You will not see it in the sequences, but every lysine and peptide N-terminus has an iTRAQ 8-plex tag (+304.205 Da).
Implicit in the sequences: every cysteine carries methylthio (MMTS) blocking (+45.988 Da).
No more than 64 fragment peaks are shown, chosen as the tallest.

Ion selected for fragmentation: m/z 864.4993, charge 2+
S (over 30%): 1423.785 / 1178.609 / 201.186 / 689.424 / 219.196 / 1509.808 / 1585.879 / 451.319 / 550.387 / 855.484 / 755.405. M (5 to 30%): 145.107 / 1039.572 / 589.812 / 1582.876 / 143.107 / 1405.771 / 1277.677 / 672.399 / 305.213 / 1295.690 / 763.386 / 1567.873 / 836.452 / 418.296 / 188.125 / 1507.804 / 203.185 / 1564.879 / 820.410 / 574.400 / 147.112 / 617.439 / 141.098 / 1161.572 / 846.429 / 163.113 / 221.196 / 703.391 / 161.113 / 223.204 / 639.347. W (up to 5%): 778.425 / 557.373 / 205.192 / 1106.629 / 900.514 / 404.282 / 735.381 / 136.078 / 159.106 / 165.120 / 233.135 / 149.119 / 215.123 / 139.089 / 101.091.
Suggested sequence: IRDPNYDVK [99%]
Modifications: only the fixed ones
Monoisotopic mass: 1726.9827 Da
Precursor error: +0.8 ppm
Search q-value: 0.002
Measured neutral mass: 1726.984 Da
Peak identities: 136.078 Imm-Y | 305.213 cleaved tag | 418.296 b1 | 451.319 y1 | 550.387 y2 | 557.373 b2-NH3 | 574.400 b2 | 589.812 b7 2+ | 639.347 b8 2+ | 672.399 b3-NH3 | 689.424 b3 | 855.484 p-H2O 2+ | 900.514 b5 | 1039.572 y6 | 1178.609 b7 | 1277.677 b8

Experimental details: Species in the dataset: Lupinus albus and Lupinus mutabilis. The study asks how sugar starvation and asparagine feeding change the proteome of lupin embryonic axes, with a focus on lipid breakdown, peroxisomes and autophagy. Embryonic axes of white lupin and Andean lupin were isolated from imbibed seeds and cultured for 96 h in the dark on Heller medium with or without 60 mM sucrose, each with or without 35 mM asparagine. Proteins were compared by multiplexed iTRAQ labelling in three independent experiments. Conditions of this sample: material: embryonic axes; time: 96 h in vitro culture; medium: Heller medium. Enzyme used for proteolysis: trypsin. Source instrument: Q Exactive.